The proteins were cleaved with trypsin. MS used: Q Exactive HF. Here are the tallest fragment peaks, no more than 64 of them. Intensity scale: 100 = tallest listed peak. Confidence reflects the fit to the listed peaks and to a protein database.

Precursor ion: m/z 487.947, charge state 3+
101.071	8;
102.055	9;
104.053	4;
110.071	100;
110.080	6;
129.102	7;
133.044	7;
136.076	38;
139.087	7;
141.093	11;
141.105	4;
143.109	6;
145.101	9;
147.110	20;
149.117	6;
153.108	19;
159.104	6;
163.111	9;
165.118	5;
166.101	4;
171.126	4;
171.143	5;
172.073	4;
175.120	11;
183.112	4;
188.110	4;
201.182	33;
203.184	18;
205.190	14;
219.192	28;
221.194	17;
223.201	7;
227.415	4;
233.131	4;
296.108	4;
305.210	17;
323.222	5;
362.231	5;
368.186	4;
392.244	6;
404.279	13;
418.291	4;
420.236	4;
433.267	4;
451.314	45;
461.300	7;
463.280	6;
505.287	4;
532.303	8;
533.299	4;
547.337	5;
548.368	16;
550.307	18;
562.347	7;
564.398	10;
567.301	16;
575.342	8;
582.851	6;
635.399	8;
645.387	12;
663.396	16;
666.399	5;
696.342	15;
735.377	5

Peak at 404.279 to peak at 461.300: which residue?
The residue matching the gap of 57.021 is glycine (G), residue mass 57.021.

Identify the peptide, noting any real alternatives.
(itraq8)-VGNC(cam)YLK(itraq8) (0.98)

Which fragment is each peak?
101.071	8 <?>;
102.055	9 <?>;
104.053	4 <?>;
110.071	100 <?>;
110.080	6 <?>;
129.102	7 <?>;
133.044	7 <immonium C(cam)>;
136.076	38 <immonium Y>;
139.087	7 <?>;
141.093	11 <?>;
141.105	4 <?>;
143.109	6 <?>;
145.101	9 <?>;
147.110	20 <?>;
149.117	6 <?>;
153.108	19 <?>;
159.104	6 <?>;
163.111	9 <?>;
165.118	5 <?>;
166.101	4 <?>;
171.126	4 <?>;
171.143	5 <?>;
172.073	4 <?>;
175.120	11 <?>;
183.112	4 <?>;
188.110	4 <?>;
201.182	33 <?>;
203.184	18 <?>;
205.190	14 <?>;
219.192	28 <?>;
221.194	17 <?>;
223.201	7 <?>;
227.415	4 <?>;
233.131	4 <?>;
296.108	4 <?>;
305.210	17 <tag ion>;
323.222	5 <?>;
362.231	5 <?>;
368.186	4 <?>;
392.244	6 <?>;
404.279	13 <b1>;
418.291	4 <?>;
420.236	4 <?>;
433.267	4 <?>;
451.314	45 <y1>;
461.300	7 <b2>;
463.280	6 <?>;
505.287	4 <?>;
532.303	8 <?>;
533.299	4 <?>;
547.337	5 <?>;
548.368	16 <?>;
550.307	18 <?>;
562.347	7 <?>;
564.398	10 <y2>;
567.301	16 <?>;
575.342	8 <b3>;
582.851	6 <?>;
635.399	8 <?>;
645.387	12 <?>;
663.396	16 <?>;
666.399	5 <?>;
696.342	15 <?>;
735.377	5 <b4>

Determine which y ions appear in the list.
y1 and y2.